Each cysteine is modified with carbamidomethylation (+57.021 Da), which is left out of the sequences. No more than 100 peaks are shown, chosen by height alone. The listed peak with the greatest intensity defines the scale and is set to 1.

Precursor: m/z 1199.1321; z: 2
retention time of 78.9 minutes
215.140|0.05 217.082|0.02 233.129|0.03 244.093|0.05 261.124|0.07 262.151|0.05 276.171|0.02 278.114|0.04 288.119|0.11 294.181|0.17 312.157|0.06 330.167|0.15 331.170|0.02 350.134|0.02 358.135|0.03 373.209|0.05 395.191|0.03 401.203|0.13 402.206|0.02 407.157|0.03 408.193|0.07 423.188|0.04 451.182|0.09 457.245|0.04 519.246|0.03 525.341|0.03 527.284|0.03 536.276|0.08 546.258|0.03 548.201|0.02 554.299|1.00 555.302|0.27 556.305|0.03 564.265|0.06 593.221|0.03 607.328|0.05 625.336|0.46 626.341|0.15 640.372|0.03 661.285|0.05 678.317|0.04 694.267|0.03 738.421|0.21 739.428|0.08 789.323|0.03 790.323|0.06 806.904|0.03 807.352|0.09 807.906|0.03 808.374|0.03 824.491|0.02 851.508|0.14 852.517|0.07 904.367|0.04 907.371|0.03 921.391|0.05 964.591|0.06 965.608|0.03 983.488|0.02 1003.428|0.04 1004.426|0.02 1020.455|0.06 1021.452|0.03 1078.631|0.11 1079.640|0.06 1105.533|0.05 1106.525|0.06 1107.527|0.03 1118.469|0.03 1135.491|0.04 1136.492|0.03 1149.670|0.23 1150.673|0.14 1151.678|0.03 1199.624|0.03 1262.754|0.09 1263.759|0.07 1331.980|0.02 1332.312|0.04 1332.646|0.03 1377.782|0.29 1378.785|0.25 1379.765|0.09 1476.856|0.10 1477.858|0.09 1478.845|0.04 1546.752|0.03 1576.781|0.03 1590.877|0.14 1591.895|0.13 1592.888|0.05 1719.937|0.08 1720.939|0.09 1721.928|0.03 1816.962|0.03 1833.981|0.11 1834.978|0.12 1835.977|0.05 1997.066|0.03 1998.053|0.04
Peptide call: ITDAYNENVDIANLLLAPYFK
Posterior probability: 90%
PTMs: none
Chemical formula: C111H169N25O34
Calculated mass: 2396.2264 Da
Mass error: +9.7 ppm
Share of listed intensity explained: 88%
Bond coverage: 18 of 20
From protein: 6-phosphogluconate dehydrogenase, decarboxylating (gndA, A0A6L9JIG6)
Position in protein: 374-394
Measured neutral mass: 2396.250 Da
Stretches of unproven order: I1-T2, F20-K21
Peak annotations: 215.14: b2, 217.08: TD internal, 233.13: PY-CO internal, 244.09: NE internal, 261.12: PY internal, 276.17: y2-H2O, 278.11: YN internal, 288.12: TDA internal, 294.18: y2, 312.16: b3-H2O, 330.17: b3, 331.17: b3 iso1, 350.13: DAY internal, 358.14: NEN internal, 373.21: a4, 401.20: b4, 402.21: b4 iso1, 407.16: YNE internal, 408.19: PYF internal, 451.18: TDAY internal, 457.25: y3, 536.28: a5, 546.26: b5-H2O, 554.30: y4, 555.30: y4 iso1, 556.31: y4 iso2, 564.27: b5, 625.34: y5, 626.34: y5 iso1, 661.29: b6-NH3, 678.32: b6, 738.42: y6, 739.43: y6 iso1, 790.32: b7-NH3, 807.35: b7, 851.51: y7, 852.52: y7 iso1, 904.37: b8-NH3, 921.39: b8, 964.59: y8, 965.61: y8 iso1, 1003.43: b9-NH3, 1004.43: b9-NH3 iso1, 1020.46: b9, 1021.45: b9 iso1, 1078.63: y9, 1079.64: y9 iso1, 1118.47: b10-NH3, 1135.49: b10, 1136.49: b10 iso1, 1149.67: y10, 1150.67: y10 iso1, 1151.68: y10 iso2, 1262.75: y11, 1263.76: y11 iso1, 1377.78: y12, 1378.79: y12 iso1, 1379.77: y12 iso2, 1476.86: y13, 1477.86: y13 iso1, 1478.85: y13 iso2, 1546.75: b14, 1590.88: y14, 1591.90: y14 iso1, 1592.89: y14 iso2, 1719.94: y15, 1720.94: y15 iso1, 1721.93: y15 iso2, 1816.96: y16-NH3, 1833.98: y16, 1834.98: y16 iso1, 1835.98: y16 iso2

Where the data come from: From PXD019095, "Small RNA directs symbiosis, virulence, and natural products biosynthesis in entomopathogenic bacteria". The sample was taken from Photorhabdus laumondii. Proteolysis was carried out with trypsin. MS instrument: Q Exactive.